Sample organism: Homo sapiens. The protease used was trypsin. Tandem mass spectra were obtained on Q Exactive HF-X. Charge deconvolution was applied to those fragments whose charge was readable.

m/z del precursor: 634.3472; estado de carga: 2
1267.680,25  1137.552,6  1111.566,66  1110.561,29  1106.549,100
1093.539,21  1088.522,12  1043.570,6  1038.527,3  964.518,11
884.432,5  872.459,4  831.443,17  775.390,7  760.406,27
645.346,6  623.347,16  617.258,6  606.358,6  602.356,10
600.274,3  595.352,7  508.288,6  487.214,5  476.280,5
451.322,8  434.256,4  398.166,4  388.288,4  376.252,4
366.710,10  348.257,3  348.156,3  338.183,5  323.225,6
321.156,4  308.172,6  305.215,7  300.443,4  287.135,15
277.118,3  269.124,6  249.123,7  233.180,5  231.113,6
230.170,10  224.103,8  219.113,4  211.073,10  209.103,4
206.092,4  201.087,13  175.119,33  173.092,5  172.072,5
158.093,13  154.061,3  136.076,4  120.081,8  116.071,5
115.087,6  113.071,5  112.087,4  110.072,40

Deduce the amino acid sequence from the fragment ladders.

The precursor is at m/z 634.3472, its charge is 2+, and its neutral mass is 1266.680 Da.

y series, reading in from the C-terminus, initial value water plus a proton (19.018):
y1 175.119: +156.101 = R
y2 338.183: +163.064 = Y
y4 508.288: +170.105 = a mass that would fit A + V, or G + L/I
y5 645.346: +137.058 = H
Taking the last y ion from MH+ leaves 622.34 = a gap, left open

b series (read from the N-terminus; start 1.007, a proton):
b2 476.280: +475.273 = a mass that would fit G + N, after taking off the terminal +304.21
b3 623.347: +147.067 = F
b4 760.406: +137.059 = H
b5 831.443: +71.037 = A
Gap from the last b ion to MH+ - H2O: 418.23 = a gap, left open

Joining the ladders at b 831.443 and y 338.183: 99.07 = V

Together the steps give (475.273 Da)FHAVYR, with each open stretch written as its mass.

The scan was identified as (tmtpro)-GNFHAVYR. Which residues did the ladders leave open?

475.273: (tmtpro)-GN, 475.272 by calculation
The whole peptide comes to 1266.679 Da, against 1266.680 measured.

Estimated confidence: 98%
Annotation:
m/z 175.119: y1
m/z 338.183: y2
m/z 508.288: y4
m/z 645.346: y5
m/z 476.280: b2
m/z 623.347: b3
m/z 760.406: b4
m/z 831.443: b5
m/z 158.093: y1-NH3
m/z 321.156: y2-NH3
m/z 775.390: y6-NH3
m/z 595.352: a3
m/z 1267.680: precursor
m/z 308.172: int HAV
m/z 110.072: imm(H)
m/z 112.087: imm(R-NH3)
m/z 120.081: imm(F)
m/z 136.076: imm(Y)
m/z 305.215: intact tag